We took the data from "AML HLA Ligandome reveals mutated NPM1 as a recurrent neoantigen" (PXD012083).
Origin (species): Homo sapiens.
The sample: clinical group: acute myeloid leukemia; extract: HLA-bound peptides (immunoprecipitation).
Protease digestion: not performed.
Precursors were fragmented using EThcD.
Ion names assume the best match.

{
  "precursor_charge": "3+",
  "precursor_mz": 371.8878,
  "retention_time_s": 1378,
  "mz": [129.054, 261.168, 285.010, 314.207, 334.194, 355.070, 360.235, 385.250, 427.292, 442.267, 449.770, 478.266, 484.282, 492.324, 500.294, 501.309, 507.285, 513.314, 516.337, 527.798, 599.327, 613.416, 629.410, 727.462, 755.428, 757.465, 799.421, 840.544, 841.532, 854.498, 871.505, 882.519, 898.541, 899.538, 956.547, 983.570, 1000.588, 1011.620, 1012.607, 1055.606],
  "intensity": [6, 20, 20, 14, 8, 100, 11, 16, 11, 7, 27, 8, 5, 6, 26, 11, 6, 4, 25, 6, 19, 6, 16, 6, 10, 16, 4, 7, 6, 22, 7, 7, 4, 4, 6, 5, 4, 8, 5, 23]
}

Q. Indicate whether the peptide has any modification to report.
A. Negative.

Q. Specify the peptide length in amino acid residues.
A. 9 residues long.

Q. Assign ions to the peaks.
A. {"599.327": "z5", "755.428": "z6", "854.498": "z7", "261.168": "c2", "360.235": "c3", "516.337": "c4", "385.250": "c6(2+)", "898.541": "c7", "449.770": "c7(2+)", "500.294": "c8(2+)", "899.538": "c7 iso1"}

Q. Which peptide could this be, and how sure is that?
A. SRVRRPETL, 99%

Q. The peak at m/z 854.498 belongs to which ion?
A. The peak at m/z 854.498 is assigned to z7, which represents the last 7 residues (VRRPETL), charge 1+.

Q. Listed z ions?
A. z5, z6 and z7.

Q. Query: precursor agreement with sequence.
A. With a calculated m/z of 371.8878, the error comes to +0.1 ppm.

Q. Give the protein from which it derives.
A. Nipped-B-like protein (NIPBL, Q6KC79), residues 838 to 846.